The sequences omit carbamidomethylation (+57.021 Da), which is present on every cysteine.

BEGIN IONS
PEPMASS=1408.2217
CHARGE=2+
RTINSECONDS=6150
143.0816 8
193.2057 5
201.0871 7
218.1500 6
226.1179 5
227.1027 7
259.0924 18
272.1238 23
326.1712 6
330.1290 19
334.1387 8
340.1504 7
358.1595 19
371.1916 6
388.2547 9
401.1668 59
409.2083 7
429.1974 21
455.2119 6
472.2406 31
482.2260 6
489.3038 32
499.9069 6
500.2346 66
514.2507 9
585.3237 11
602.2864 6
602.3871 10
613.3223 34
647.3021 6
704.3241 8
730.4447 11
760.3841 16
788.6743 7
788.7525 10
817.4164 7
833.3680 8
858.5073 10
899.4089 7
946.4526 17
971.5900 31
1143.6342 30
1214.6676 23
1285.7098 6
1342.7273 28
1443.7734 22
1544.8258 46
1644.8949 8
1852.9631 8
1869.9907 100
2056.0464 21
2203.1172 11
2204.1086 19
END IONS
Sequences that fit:
  AAEEVIFGEPEVTTGAAGDLQQITGLAK (secure)
Elemental formula: C123H199N31O44
Calculated mass: 2814.4287 Da
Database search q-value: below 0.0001
Neutral mass: 2814.429 Da
Order not shown by the fragments: P10-V12, G18-D19, G25-L26, A27-K28
Peak annotations: b2 = 143.0816, AE internal = 201.0871, y2 = 218.1500, EP internal = 227.1027, EE internal = 259.0924, b3 = 272.1238, PEV internal = 326.1712, AEE internal = 330.1290, FGE internal = 334.1387, EEV-H2O internal = 340.1504, EEV internal = 358.1595, y4 = 388.2547, b4 = 401.1668, AEEV internal = 429.1974, EPEV internal = 455.2119, a5 = 472.2406, b5-H2O = 482.2260, y5 = 489.3038, b5 = 500.2346, a6 = 585.3237, y6 = 602.3871, b6 = 613.3223, y7 = 730.4447, b7 = 760.3841, b8 = 817.4164, y8 = 858.5073, b9 = 946.4526, y9 = 971.5900, y11 = 1143.6342, y12 = 1214.6676, y13 = 1285.7098, y14 = 1342.7273, y15 = 1443.7734, y16 = 1544.8258, y19-NH3 = 1852.9631, y19 = 1869.9907, y21 = 2056.0464, y22 = 2203.1172, y22 isotope = 2204.1086

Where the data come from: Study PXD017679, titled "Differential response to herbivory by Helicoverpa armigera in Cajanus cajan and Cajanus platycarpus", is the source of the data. Sample: Cajanus cajan. Sample conditions: material: leaf. Proteolysis: trypsin. Instrument of acquisition: Q Exactive HF.